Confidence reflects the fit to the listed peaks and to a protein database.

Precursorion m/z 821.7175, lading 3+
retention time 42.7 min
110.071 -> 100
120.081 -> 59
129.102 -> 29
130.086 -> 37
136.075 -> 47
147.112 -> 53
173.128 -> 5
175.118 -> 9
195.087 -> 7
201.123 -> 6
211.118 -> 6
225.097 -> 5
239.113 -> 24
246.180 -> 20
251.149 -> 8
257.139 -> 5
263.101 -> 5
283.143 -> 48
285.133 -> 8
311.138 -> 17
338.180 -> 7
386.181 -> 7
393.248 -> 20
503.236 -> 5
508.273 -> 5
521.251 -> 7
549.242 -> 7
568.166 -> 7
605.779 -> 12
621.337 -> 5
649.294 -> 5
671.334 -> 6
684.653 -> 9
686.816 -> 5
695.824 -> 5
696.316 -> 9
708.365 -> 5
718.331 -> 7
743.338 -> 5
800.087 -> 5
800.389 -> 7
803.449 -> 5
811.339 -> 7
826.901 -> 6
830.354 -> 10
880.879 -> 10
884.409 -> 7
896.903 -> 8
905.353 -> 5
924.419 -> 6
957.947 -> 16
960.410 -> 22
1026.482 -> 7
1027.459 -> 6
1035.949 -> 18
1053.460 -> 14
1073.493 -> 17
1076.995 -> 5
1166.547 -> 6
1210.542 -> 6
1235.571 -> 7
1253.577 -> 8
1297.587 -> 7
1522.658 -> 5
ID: YFTHFDLELSHLC[Carbamidomethyl]EYDFVK
Confidence in the match: 0.99
Theoretical neutral mass: 2462.1253 Da; Precursor error: +2.2 ppm; Cleavages seen: 17 of 18; Protein: Mannan-binding lectin serine protease 2 (MASP2, O00187); Protein positions: 60-78
Ion assignments: 110.071 is immonium H, 120.081 is immonium F, 147.112 is y1, 283.143 is a2, 136.075 is immonium Y, 130.086 is y1-NH3, 129.102 is y1-H2O, 239.113 is internal TH, 960.410 is y7, 393.248 is y3, 246.180 is y2, 1035.949 is b16++, 1073.493 is y8, 311.138 is b2, 957.947 is y15++, 1053.460 is b8, 605.779 is y9++, 684.653 is y16+++, 696.316 is b5, 1253.577 is b10, 896.903 is b14++, 285.133 is internal HF, 251.149 is internal HL, 811.339 is b6, 1026.482 is y16++, 1235.571 is b10-H2O, 884.409 is y14++, 1297.587 is y10, 718.331 is y17+++, 386.181 is internal FTH, 800.389 is y6, 568.166 is internal C[Carbamidomethyl]EYD, 549.242 is b4, 521.251 is a4, 338.180 is internal LSH, 201.123 is internal LS, 211.118 is internal TH-CO, 671.334 is y5, 924.419 is b7, 1210.542 is y9, 1166.547 is b9, 826.901 is y13++, 686.816 is b11-H2O++, 173.128 is internal LS-CO, 263.101 is internal FD, 508.273 is y4, 1076.995 is y17++, 225.097 is internal SH, 257.139 is internal HF-CO, 695.824 is b11++, 649.294 is y10++

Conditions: Species: Homo sapiens. Urine ultrafiltration separating proteins (retentate, digested) from endogenous peptides (filtrate); each fractionated into pooled fractions (3-5, 6, 7-9); LC-MS/MS on Q Exactive, duplicate injections. Sample details: material: urine; clinical group: healthy; extract: protein fraction (ultrafiltration retentate, digested); fraction: fraction 7-9; method: LC-MS/MS, Q Exactive. Note that fragmentation was by HCD.